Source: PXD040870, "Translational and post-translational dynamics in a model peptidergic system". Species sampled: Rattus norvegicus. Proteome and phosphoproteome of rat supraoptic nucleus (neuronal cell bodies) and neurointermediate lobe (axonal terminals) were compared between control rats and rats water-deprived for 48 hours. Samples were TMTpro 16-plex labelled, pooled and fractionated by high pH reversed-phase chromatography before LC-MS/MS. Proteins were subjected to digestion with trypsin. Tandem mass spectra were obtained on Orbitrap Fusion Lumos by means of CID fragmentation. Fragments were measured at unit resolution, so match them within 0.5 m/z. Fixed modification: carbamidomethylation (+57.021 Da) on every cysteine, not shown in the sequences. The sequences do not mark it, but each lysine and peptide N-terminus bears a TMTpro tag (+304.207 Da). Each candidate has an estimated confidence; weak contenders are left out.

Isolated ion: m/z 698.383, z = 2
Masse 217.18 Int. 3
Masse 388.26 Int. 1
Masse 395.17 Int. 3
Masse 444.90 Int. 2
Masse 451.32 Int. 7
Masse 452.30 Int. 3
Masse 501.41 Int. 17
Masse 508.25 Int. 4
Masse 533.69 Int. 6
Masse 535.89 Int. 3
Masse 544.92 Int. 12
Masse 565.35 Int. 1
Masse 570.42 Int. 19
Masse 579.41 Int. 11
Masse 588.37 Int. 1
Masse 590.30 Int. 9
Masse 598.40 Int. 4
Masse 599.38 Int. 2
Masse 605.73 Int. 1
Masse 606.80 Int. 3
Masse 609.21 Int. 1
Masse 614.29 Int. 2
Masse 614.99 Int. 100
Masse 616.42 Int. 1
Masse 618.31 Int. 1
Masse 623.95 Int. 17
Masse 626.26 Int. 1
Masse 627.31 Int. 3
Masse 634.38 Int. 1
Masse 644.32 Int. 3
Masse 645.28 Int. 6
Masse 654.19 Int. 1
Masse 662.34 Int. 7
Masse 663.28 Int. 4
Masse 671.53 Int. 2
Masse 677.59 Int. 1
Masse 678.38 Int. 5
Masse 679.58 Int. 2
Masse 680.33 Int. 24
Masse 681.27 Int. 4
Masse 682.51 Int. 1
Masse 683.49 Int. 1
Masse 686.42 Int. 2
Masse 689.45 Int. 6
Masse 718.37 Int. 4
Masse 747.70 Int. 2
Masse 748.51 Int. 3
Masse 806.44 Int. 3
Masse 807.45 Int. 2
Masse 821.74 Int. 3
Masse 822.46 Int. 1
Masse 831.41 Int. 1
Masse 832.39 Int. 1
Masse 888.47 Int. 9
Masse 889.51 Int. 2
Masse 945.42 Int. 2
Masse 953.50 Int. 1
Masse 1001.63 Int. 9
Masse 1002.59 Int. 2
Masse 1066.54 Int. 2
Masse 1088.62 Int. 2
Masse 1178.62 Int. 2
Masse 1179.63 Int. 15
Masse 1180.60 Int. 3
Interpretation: MELPIISSAM
Estimated probability: 0.85
PTMs: only the fixed ones
Formula: C55[13C]7H107N11[15N]2O18S2
Theoretical neutral mass: 1394.7474 Da
Intensity explained: 12%
Backbone bonds with an ion: 4 of 9
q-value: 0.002
Source protein: Long-chain-fatty-acid--CoA ligase ACSBG1 (Acsbg1, Q924N5)
Location: 586-595
Interpreted peaks: 395.17 [y4+], 508.25 [y5+ +I], 718.37 [y7+ +PI], 678.38 [b3+ +MEL], 888.47 [b5+ +PI], 1001.63 [b6+ +I], 1088.62 [b7+ +S], 689.45 [p-H2O++], 889.51 [b5+ isotope], 1002.59 [b6+ isotope]